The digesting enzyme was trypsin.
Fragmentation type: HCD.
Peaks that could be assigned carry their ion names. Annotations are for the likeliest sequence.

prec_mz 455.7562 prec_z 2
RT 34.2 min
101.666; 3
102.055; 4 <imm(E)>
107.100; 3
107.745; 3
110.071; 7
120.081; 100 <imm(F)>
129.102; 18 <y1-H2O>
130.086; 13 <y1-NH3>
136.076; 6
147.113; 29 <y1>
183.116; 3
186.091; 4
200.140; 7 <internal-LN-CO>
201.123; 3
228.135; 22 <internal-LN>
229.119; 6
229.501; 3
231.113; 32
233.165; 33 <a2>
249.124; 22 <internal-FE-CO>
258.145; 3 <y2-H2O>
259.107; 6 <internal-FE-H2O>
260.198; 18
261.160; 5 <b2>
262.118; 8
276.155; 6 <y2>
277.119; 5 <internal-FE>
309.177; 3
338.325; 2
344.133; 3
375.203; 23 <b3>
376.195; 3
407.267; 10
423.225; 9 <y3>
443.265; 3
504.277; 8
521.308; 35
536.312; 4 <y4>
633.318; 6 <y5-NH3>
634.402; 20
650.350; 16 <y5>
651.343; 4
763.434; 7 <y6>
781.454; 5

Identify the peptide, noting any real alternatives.
FLNIFEK
Assignment confidence: almost certain

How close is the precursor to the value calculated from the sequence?
A theoretical m/z of 455.7553 puts the error at +2.0 ppm.